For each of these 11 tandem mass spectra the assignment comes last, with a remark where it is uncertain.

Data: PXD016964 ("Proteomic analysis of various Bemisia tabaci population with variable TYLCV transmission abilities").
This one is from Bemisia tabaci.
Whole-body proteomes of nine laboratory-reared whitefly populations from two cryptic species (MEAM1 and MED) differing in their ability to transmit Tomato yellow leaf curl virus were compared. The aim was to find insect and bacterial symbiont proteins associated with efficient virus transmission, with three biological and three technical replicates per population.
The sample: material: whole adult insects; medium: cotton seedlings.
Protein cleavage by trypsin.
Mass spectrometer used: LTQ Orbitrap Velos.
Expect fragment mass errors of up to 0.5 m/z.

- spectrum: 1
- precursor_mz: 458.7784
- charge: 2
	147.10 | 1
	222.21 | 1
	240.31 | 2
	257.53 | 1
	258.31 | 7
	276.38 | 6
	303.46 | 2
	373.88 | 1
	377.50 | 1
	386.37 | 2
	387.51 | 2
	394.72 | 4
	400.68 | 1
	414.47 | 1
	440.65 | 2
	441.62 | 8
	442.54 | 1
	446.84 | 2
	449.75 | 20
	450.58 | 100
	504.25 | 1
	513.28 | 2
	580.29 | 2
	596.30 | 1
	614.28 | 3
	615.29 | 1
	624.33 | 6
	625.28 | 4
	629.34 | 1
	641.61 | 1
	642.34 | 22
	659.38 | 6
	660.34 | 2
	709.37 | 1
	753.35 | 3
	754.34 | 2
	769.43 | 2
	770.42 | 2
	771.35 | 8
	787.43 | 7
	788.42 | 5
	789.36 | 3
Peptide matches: {"KKLAEAEK": "toss-up, 55%"}
What each peak is: 450.58 is parent-17^2+ | 642.34 is y6-18 | 449.75 is parent-18^2+ | 771.35 is y7-17 | 624.33 is b6-17 | 394.72 is y7^2+ | 753.35 is b7-17 | 147.10 is y1

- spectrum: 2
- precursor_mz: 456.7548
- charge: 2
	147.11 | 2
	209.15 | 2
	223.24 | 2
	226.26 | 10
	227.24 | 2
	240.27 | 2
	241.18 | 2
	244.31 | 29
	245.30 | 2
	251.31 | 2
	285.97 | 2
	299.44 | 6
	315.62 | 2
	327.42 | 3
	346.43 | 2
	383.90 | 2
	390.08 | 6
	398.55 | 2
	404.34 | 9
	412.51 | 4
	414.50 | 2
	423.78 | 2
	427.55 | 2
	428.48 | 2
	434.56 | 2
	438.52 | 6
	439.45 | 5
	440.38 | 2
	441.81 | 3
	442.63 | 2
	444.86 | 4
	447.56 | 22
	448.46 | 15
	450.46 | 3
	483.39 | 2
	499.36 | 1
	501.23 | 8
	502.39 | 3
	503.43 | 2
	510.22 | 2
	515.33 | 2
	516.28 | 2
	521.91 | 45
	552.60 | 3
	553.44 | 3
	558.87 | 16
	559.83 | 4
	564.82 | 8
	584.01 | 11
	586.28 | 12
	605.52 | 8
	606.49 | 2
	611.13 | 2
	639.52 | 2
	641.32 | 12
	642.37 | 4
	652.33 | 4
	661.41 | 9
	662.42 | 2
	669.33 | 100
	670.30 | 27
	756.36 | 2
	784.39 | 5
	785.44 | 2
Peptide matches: {"RAWSPAPK": "likely, 80%"}
What each peak is: 669.33 is b6 | 244.31 is y2 | 670.30 is b6 iso1 | 447.56 is parent-18^2+ | 641.32 is a6 | 226.26 is y2-18 | 501.23 is b4 | 652.33 is b6-17 | 502.39 is b4 iso1 | 483.39 is b4-18 | 756.36 is y7 | 147.11 is y1

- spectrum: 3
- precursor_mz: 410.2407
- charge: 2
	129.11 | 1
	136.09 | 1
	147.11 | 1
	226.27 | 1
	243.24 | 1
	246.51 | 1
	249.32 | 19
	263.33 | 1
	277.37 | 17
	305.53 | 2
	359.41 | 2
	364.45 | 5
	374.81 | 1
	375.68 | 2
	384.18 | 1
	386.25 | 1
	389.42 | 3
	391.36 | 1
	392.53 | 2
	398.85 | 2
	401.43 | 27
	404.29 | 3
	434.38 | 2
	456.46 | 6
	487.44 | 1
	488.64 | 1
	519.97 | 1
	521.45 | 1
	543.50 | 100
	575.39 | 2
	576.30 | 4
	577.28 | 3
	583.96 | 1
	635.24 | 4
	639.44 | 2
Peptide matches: {"YISPALR": "long shot, 30%"}
What each peak is: 543.50 is y5 | 401.43 is parent-18^2+ | 249.32 is a2 | 277.37 is b2 | 456.46 is y4 | 364.45 is b3

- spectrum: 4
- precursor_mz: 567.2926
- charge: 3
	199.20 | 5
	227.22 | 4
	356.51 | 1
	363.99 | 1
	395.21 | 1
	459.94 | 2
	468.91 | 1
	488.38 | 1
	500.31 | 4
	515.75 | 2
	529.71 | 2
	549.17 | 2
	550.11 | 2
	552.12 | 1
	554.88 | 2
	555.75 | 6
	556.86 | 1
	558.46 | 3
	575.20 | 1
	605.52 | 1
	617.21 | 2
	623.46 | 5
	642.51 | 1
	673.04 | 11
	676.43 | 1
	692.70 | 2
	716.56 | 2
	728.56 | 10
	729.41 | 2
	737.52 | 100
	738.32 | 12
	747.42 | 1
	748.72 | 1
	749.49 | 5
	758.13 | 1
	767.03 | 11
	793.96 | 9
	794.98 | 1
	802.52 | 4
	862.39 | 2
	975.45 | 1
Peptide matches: unknown

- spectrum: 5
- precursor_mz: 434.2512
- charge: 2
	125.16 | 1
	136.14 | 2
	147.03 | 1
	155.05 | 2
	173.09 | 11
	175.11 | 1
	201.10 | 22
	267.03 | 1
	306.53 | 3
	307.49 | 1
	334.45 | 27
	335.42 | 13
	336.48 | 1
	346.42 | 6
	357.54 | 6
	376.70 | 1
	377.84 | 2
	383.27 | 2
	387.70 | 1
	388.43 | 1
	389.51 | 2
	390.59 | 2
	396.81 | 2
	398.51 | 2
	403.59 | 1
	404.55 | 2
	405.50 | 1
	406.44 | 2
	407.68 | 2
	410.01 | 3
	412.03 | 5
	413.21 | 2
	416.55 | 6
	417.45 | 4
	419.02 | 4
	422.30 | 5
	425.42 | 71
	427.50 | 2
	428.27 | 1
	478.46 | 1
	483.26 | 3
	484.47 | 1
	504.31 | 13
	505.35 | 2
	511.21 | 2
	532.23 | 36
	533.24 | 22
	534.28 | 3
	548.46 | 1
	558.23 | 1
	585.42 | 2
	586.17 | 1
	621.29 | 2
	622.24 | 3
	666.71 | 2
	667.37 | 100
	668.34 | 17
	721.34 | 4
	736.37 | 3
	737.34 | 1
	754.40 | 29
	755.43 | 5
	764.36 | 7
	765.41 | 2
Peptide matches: {"LSYFPIK": "likely, 80%"}
What each peak is: 667.37 is y5 | 425.42 is parent-18^2+ | 754.40 is y6 | 334.45 is y5^2+ | 201.10 is b2 | 668.34 is y5 iso1 | 504.31 is y4 | 173.09 is a2 | 755.43 is y6 iso1 | 721.34 is b6 | 483.26 is a4 | 736.37 is y6-18 | 511.21 is b4 | 377.84 is y6^2+ | 505.35 is y4 iso1

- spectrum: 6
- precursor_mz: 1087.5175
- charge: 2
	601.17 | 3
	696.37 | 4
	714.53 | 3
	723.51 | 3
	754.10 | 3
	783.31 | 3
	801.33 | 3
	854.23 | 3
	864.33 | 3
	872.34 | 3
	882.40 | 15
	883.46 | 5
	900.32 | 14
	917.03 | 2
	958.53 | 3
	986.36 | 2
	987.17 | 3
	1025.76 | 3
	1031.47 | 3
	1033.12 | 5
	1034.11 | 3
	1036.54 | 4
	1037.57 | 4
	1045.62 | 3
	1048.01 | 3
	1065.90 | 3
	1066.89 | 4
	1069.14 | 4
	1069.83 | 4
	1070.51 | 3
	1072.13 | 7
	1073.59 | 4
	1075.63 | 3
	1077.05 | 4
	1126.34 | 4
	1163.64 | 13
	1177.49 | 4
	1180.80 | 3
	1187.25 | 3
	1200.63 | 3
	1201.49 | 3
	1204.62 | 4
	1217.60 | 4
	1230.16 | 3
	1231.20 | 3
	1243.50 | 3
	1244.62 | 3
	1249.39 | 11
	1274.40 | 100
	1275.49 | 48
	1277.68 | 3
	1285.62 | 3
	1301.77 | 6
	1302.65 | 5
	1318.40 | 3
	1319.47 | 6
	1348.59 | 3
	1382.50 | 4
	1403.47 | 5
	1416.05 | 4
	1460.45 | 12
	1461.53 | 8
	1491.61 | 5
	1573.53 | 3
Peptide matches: {"WTVDVIGEPPPEMNWTFR": "very likely, 90%"}
Molecular formula: C101H144N24O28S | Backbone bonds with an ion: 6 of 17
What each peak is: 1274.40 is y10 | 1275.49 is y10 iso1 | 882.40 is b8-18 | 900.32 is b8 | 1163.64 is a11 | 1460.45 is y12 | 1461.53 is y12 iso1 | 883.46 is b8-18 iso1 | 1403.47 is y11 | 1177.49 is y9 | 696.37 is b6-18 | 872.34 is a8 | 854.23 is y6 | 1573.53 is y13 | 601.17 is b5

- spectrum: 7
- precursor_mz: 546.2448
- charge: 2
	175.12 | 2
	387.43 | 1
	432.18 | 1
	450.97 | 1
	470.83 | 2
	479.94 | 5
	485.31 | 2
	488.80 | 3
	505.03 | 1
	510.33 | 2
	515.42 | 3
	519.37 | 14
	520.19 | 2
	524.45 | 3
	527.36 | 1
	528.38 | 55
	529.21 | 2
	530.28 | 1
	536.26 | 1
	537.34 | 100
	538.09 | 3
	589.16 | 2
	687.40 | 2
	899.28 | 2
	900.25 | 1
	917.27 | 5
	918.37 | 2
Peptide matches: {"DRDSDRGDR": "likely, 75%"}
What each peak is: 537.34 is parent-18^2+ | 479.94 is y8-18^2+ | 917.27 is b8 | 488.80 is y8^2+ | 538.09 is parent-17^2+ | 589.16 is b5 | 918.37 is b8 iso1

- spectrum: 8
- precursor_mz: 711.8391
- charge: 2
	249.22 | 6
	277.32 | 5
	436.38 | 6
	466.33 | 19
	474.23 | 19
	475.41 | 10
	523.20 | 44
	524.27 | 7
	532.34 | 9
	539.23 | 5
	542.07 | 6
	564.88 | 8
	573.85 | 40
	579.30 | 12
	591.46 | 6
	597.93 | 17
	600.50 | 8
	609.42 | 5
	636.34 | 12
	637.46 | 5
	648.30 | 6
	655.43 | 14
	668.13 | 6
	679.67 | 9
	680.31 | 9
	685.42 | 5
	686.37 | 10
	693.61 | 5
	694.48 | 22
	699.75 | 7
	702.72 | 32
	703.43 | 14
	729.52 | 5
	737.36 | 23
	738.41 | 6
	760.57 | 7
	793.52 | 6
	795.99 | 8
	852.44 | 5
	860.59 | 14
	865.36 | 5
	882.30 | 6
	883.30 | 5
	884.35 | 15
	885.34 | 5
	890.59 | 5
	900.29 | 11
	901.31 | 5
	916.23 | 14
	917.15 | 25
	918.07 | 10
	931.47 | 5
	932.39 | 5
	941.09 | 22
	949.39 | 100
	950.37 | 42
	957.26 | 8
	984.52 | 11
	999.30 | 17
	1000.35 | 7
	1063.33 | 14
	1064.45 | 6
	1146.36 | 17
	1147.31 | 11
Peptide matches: {"LDMNPDTISFNR": "near certain, 99%"}
Molecular formula: C60H95N17O21S | Backbone bonds with an ion: 8 of 11
What each peak is: 949.39 is y8 | 523.20 is y4 | 950.37 is y8 iso1 | 702.72 is parent-18^2+ | 737.36 is y6 | 474.23 is b4 | 466.33 is y8-18^2+ | 597.93 is y10^2+ | 1063.33 is y9 | 655.43 is y11^2+ | 636.34 is y5 | 900.29 is b8 | 686.37 is b6 | 532.34 is y9^2+ | 524.27 is y4 iso1 | 668.13 is b6-18 | 738.41 is y6 iso1 | 882.30 is b8-18 | 1064.45 is y9 iso1 | 901.31 is b8 iso1 | 852.44 is y7 | 931.47 is y8-18 | 932.39 is y8-17 | 637.46 is y5 iso1

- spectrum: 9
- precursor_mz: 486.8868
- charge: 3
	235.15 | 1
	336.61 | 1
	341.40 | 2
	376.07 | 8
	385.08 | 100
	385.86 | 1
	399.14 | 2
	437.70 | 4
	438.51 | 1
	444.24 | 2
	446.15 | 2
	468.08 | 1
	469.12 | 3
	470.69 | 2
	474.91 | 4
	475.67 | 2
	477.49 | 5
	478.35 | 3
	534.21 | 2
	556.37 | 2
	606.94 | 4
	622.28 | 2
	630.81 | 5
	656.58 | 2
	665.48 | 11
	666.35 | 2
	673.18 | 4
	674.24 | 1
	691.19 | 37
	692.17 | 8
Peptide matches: {"C[Methylthio]PTEVDPHSTQAK": "likely, 80%"}
What each peak is: 385.08 is y7^2+ | 691.19 is b6 | 692.17 is b6 iso1 | 606.94 is y11^2+ | 673.18 is b6-18 | 534.21 is y5 | 674.24 is b6-18 iso1

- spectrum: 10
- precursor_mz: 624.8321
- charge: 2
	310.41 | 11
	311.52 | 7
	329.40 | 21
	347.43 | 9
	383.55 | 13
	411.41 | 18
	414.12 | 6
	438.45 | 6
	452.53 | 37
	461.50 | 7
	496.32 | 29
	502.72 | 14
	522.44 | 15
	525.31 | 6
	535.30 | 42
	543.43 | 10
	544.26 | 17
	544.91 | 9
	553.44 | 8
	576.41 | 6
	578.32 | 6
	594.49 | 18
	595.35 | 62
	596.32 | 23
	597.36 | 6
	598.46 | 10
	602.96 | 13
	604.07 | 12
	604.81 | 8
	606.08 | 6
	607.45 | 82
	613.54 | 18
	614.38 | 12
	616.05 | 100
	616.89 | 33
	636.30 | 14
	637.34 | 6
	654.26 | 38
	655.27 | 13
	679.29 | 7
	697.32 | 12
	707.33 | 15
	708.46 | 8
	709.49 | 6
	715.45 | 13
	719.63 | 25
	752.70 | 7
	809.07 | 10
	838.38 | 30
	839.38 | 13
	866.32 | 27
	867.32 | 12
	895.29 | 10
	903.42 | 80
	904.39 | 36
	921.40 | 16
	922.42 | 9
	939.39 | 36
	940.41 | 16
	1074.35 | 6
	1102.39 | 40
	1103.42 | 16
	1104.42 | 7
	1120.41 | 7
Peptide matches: {"LLRPDNETYK": "very likely, 85%"}
Molecular formula: C55H89N15O18 | Backbone bonds with an ion: 5 of 9
What each peak is: 616.05 is parent-18^2+ | 595.35 is b5 | 1102.39 is b9 | 654.26 is y5 | 939.39 is b8 | 838.38 is b7 | 866.32 is y7 | 596.32 is b5 iso1 | 921.40 is b8-18 | 940.41 is b8 iso1 | 1103.42 is b9 iso1 | 655.27 is y5 iso1 | 839.38 is b7 iso1 | 867.32 is y7 iso1 | 578.32 is b5-17

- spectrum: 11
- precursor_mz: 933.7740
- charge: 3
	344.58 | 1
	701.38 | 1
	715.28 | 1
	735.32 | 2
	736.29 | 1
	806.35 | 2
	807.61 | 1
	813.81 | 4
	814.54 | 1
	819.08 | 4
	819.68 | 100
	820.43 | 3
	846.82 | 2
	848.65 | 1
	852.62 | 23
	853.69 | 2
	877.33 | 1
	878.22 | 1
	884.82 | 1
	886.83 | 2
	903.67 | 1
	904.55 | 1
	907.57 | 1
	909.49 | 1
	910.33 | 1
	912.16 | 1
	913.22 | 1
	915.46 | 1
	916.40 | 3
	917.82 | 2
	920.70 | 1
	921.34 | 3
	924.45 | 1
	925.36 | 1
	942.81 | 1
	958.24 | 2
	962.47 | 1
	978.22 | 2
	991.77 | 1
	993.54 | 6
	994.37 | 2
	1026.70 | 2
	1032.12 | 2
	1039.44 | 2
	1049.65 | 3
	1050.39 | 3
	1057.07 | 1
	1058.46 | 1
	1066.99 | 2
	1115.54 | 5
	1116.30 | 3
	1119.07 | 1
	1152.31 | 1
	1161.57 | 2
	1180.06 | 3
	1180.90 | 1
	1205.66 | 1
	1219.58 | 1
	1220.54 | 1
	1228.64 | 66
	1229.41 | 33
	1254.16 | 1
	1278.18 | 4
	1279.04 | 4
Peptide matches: unidentified